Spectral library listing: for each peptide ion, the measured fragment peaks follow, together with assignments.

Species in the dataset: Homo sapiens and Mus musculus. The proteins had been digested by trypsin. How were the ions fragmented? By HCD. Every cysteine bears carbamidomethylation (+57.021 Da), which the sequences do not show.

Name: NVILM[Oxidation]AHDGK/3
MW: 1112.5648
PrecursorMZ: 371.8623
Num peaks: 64
110.0717 3 imm. H
116.0818 4
120.0806 100
120.0914 4
127.0865 13
129.1021 18 y1-H2O
130.0864 8 y1-NH3
131.0940 3
136.0754 25
141.1019 16
147.1123 11 y1
152.0710 16
165.1024 5
169.0974 13
180.1022 11
185.1653 6
186.1234 64 a2
199.1804 20
204.1345 15 y2
207.1115 3
213.1599 3
214.1189 9 b2
226.1557 4
227.1761 6
242.1494 7
244.1655 11
253.0943 4
264.1319 4 y5²⁺
265.1549 7
267.1495 11
268.1588 3
293.1496 6
299.1396 6
315.6763 33
319.1614 7 y3
324.1286 4 internal AHD
337.5078 4
337.6496 12 y6²⁺
339.1784 7
360.5125 9
362.1933 10 y7-CH4SO²⁺
363.1886 5
393.1997 4
394.1961 36 y7²⁺
450.7342 3 y8²⁺
456.2195 7 y4
457.2151 3
471.1667 3 internal M[Oxidation]AHD
483.7405 3
516.2524 7
527.2590 19 y5
533.2950 10
544.2498 14
584.2525 5
610.2916 13 y6-CH4SO
629.2955 6
630.3419 14
659.2964 3
663.3196 3
674.2879 23 y6
712.3312 4
723.3733 7
787.3809 19 y7
797.3621 4
Confidence: 0.99